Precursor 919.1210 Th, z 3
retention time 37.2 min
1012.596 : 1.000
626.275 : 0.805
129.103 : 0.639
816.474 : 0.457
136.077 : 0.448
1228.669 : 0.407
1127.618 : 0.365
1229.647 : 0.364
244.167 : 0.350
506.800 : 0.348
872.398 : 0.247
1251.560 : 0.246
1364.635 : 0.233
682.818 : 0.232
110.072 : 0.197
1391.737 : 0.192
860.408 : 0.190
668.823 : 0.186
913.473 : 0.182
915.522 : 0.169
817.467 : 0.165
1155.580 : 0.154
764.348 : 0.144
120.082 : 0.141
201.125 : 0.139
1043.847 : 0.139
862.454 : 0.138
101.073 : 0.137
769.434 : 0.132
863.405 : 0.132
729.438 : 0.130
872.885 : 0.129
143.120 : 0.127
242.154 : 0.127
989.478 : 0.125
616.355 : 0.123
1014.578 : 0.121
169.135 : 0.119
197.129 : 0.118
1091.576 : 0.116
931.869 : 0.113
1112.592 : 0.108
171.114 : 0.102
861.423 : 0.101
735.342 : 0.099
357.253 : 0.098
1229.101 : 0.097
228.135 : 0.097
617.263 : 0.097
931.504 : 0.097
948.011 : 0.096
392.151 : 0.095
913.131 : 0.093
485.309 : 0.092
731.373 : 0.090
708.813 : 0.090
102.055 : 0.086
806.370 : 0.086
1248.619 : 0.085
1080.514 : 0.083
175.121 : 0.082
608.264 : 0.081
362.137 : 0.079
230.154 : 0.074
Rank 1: TKKDEEEFEDIYTDPVSLMQLPK, probability 0.99
Elemental formula: C122H191N27O43S; Monoisotopic mass: 2754.3310 Da; Precursor error: +3.7 ppm; Share of listed intensity explained: 71%; Bonds covered: 14 of 22; Protein match: Glutamate decarboxylase (DEACI_2571, A0A8S0X5T0); Residues: 8-30; Precursor neutral mass: 2754.341 Da; Residues whose order the peaks leave open: T1-K2, K3-E6, F8-D10, P15-V16, P22-K23
Interpreted peaks:
1012.596 : 1.000 y9
626.275 : 0.805 b10++
129.103 : 0.639 y1-H2O
816.474 : 0.457 y7
136.077 : 0.448 imm. Y
1228.669 : 0.407 y11
1127.618 : 0.365 y10
1229.647 : 0.364 unassigned
244.167 : 0.350 y2
506.800 : 0.348 y9++
872.398 : 0.247 b14++
1251.560 : 0.246 b10
1364.635 : 0.233 b11
682.818 : 0.232 b11++
110.072 : 0.197 unassigned
1391.737 : 0.192 y12
860.408 : 0.190 b7
668.823 : 0.186 unassigned
913.473 : 0.182 precursor-H2O+++ 13C
915.522 : 0.169 unassigned
817.467 : 0.165 unassigned
1155.580 : 0.154 unassigned
764.348 : 0.144 b12++
120.082 : 0.141 imm. F
201.125 : 0.139 int SL
1043.847 : 0.139 unassigned
862.454 : 0.138 unassigned
101.073 : 0.137 imm. Q
769.434 : 0.132 unassigned
863.405 : 0.132 unassigned
729.438 : 0.130 y6
872.885 : 0.129 unassigned
143.120 : 0.127 unassigned
242.154 : 0.127 int QL
989.478 : 0.125 b8-H2O
616.355 : 0.123 y5
1014.578 : 0.121 unassigned
169.135 : 0.119 int PV-CO
197.129 : 0.118 int PV
1091.576 : 0.116 unassigned
931.869 : 0.113 unassigned
1112.592 : 0.108 unassigned
171.114 : 0.102 b3-NH3++
861.423 : 0.101 unassigned
735.342 : 0.099 unassigned
357.253 : 0.098 y3
1229.101 : 0.097 unassigned
228.135 : 0.097 b4-H2O++
617.263 : 0.097 b10-H2O++
931.504 : 0.097 unassigned
948.011 : 0.096 unassigned
392.151 : 0.095 int FED
913.131 : 0.093 precursor-H2O+++
485.309 : 0.092 y4
731.373 : 0.090 b6
708.813 : 0.090 unassigned
102.055 : 0.086 imm. E
806.370 : 0.086 b13-NH3++
1248.619 : 0.085 unassigned
1080.514 : 0.083 unassigned
175.121 : 0.082 unassigned
608.264 : 0.081 unassigned
362.137 : 0.079 unassigned
230.154 : 0.074 b2

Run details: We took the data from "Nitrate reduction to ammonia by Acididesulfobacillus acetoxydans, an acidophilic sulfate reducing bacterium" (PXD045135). Taxon: Acididesulfobacillus acetoxydans. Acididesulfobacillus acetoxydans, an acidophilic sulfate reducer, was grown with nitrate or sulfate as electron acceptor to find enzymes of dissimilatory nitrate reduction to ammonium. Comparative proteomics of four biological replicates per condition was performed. Sample details: strain: DSM 29876; material: cells; medium: anoxic basal medium with glycerol and yeast extract; time: mid-exponential phase; treatment: sulfate as electron acceptor (20 mM sulfate). Protease used: trypsin. The mass spectrometer used was Orbitrap Exploris 480, with HCD as the fragmentation method.